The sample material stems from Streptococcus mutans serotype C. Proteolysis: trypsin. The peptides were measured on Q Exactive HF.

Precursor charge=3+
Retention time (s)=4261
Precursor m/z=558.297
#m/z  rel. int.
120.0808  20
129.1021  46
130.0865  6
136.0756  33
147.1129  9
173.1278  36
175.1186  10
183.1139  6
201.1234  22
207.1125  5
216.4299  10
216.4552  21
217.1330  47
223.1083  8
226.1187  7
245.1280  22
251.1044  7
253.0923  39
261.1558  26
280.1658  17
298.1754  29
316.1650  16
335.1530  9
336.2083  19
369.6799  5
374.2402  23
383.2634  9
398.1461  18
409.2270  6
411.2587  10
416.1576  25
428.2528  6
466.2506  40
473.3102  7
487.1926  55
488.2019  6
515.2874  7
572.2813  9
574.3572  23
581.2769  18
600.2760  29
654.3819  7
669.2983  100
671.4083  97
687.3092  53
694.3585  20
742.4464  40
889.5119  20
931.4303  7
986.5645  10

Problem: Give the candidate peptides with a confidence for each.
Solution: HDYALSPFAPTVLNK
Chance of being right: 99%

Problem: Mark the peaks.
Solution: [(120.0808, "imm F"), (129.1021, "y1-H2O"), (130.0865, "y1-NH3"), (136.0756, "imm Y"), (147.1129, "y1"), (173.1278, "int LS-CO"), (183.1139, "int LS-H2O"), (201.1234, "int LS"), (217.1330, "int PF-CO"), (245.1280, "int PF"), (253.0923, "b2"), (261.1558, "y2"), (280.1658, "int LSP-H2O"), (298.1754, "int LSP"), (316.1650, "int PFA"), (335.1530, "b6-H2O++"), (336.2083, "y6++"), (374.2402, "y3"), (398.1461, "b3-H2O"), (411.2587, "int PTVL"), (416.1576, "b3"), (428.2528, "int TVLN"), (473.3102, "y4"), (487.1926, "b4"), (572.2813, "a5"), (574.3572, "y5"), (600.2760, "b5"), (654.3819, "y6-NH3"), (669.2983, "b6-H2O"), (671.4083, "y6"), (687.3092, "b6"), (742.4464, "y7"), (889.5119, "y8"), (931.4303, "b8"), (986.5645, "y9")]

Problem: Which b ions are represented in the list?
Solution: b2, b3, b4, b5, b6 and b8.

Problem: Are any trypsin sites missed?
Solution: None.

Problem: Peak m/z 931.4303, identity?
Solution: Ion b8 is the peak at m/z 931.4303: the first 8 residues (HDYALSPF), charge 1+.